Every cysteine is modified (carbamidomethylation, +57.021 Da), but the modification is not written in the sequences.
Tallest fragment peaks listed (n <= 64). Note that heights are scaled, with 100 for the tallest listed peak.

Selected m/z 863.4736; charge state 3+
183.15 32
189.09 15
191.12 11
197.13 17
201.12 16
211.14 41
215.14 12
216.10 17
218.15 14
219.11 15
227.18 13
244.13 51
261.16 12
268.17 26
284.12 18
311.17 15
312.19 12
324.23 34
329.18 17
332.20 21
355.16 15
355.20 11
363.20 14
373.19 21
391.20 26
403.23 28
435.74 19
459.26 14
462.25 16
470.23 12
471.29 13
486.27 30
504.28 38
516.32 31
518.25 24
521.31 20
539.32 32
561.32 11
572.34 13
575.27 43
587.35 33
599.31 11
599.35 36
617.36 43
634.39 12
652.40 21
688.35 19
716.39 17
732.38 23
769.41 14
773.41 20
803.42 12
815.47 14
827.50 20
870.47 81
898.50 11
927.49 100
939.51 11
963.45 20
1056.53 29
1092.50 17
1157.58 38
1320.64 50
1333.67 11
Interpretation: TAAFLLPILSQIYTEGPGEALNAAK, probability 99%
Formula: C119H190N28O36; Monoisotopic mass: 2587.3898 Da; Precursor mass error: +3.6 ppm; Intensity explained: 72%; Backbone bonds with an ion: 16 of 24; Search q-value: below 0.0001; Source protein: RNA helicase (LOC127378872, A0A8P4KSZ0); Residues: 294-318; Observed mass: 2587.399 Da; Order not shown by the fragments: T1-A3, P7-I8, L9-I12, N22-A23, A24-K25
Assignments: 927.49 [y10], 870.47 [y9], 244.13 [b3], 1320.64 [y13], 617.36 [b6], 211.14 [LP internal], 1157.58 [y12], 504.28 [b5], 599.35 [b6-H2O], 324.23 [LLP internal], 587.35 [y6], 539.32 [PILSQ internal], 183.15 [LP-CO internal], 516.32 [y5], 486.27 [b5-H2O], 1056.53 [y11], 403.23 [y4], 391.20 [b4], 373.19 [b4-H2O], 652.40 [PILSQI internal], 332.20 [AFL internal], 773.41 [y8], 827.50 [b8], 435.74 [y9++], 284.12 [EGP internal], 716.39 [y7], 216.10 [SQ internal], 329.18 [LSQ internal], 201.12 [y2-NH3], 219.11 [AF internal], 311.17 [LSQ-H2O internal], 355.16 [PGEA internal], 363.20 [a4], 218.15 [y2], 227.18 [LL internal], 471.29 [FLLP internal], 261.16 [FL internal], 191.12 [AF-CO internal]

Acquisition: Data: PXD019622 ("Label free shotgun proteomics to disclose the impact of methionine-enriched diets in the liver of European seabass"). organism=Dicentrarchus labrax. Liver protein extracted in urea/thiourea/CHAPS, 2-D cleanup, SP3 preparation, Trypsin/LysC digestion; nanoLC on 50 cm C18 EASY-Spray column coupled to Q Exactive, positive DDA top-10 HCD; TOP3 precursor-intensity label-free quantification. Recorded for this sample: material: liver; time: 85 days of feeding. The digesting enzyme was trypsin. The spectra were recorded on Q Exactive.